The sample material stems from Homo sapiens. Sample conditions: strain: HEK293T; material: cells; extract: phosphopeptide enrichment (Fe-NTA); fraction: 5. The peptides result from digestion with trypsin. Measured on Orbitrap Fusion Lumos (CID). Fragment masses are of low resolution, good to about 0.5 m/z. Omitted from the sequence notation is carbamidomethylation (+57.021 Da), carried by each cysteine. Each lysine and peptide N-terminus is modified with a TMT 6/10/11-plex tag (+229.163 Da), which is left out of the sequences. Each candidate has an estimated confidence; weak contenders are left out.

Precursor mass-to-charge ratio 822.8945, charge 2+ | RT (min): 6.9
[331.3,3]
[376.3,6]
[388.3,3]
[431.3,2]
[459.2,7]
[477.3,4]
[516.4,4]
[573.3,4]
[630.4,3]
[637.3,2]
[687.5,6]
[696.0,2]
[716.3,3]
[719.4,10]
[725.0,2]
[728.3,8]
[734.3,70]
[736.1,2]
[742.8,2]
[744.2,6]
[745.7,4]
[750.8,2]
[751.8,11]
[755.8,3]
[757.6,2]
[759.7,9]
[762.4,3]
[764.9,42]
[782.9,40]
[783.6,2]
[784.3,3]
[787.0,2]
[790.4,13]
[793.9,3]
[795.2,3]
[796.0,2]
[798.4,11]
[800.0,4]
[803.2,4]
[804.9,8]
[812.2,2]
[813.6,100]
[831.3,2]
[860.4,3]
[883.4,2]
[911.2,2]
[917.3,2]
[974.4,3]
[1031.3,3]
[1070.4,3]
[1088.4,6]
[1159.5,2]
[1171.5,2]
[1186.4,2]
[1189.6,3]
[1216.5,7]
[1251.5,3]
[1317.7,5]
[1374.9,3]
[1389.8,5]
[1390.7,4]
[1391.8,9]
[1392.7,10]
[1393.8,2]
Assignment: TGAGGGGGS[+79.9663]PCTK
Reliability: 99%
Other possibilities: none close
Mods: phosphorylation on S9 | Molecular formula: C58[13C]8H112N17[15N]2O25PS | Calculated monoisotopic mass: 1643.7744 Da | Error: +0.0 ppm | Explained intensity: 28% | Protein: Homeobox protein Hox-D11 (HOXD11, P31277) | Position in protein: 215-227 | Taxon: Homo sapiens | Order not fixed by the main ion series: A3-G4, G8-S9
Peak identities: 376.3 is y_1, 477.3 is y_2, 637.3 is y_3, 734.3 is y_4, 331.3 is b_1, 388.3 is b_2, 516.4 is b_4, 573.3 is b_5, 630.4 is b_6, 687.5 is b_7, 860.4 is y_6-H3PO4, 917.3 is y_7-H3PO4, 974.4 is y_8-H3PO4, 1031.3 is y_9-H3PO4, 1088.4 is y_10-H3PO4, 1159.5 is y_11-H3PO4, 1216.5 is y_12-H3PO4, 1070.4 is b_11-H3PO4, 1171.5 is b_12-H3PO4, 1251.5 is b_12-H2O, 431.3 is a_3